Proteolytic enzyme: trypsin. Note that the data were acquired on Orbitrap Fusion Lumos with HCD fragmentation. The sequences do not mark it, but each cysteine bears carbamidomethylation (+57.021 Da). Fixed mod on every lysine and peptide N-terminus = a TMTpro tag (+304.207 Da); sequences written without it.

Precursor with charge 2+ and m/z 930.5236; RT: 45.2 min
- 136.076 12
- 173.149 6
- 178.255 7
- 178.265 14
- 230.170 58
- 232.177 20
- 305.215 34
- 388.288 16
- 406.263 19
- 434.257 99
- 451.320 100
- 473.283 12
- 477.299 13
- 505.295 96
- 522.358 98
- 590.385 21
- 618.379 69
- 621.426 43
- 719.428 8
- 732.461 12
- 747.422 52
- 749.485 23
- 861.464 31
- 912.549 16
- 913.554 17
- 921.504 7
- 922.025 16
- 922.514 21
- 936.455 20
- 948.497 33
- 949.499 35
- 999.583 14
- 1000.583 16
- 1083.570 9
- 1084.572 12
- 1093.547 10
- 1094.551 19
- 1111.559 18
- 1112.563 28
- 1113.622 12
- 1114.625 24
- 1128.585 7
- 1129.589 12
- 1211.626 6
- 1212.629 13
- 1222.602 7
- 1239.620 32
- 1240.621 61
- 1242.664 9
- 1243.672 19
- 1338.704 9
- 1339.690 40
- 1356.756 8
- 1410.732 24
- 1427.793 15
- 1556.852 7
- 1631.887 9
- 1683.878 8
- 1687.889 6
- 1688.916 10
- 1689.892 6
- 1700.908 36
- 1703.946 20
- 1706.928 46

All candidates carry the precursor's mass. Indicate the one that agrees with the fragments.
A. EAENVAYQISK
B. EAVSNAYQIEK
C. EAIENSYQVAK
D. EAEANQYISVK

C fits best. Series b and y, matched ions: 3 for A, 3 for B, 16 for C and 4 for D.

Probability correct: 99%
Assignments: {"Imm-Y": 136.076, "tag ion": 305.215, "a1": 406.263, "b1": 434.257, "y1": 451.320, "a2": 477.299, "b2": 505.295, "y2": 522.358, "a3": 590.385, "b3": 618.379, "y3": 621.426, "a4": 719.428, "y4-NH3": 732.461, "b4": 747.422, "y4": 749.485, "b5": 861.464, "y5": 912.549, "y5 13C": 913.554, "b6": 948.497, "b6 13C": 949.499, "y6": 999.583, "y6 13C": 1000.583, "a7": 1083.570, "a7 13C": 1084.572, "b7-H2O": 1093.547, "b7": 1111.559, "y7": 1113.622, "a8": 1211.626, "b8-NH3": 1222.602, "b8": 1239.620, "y8": 1242.664}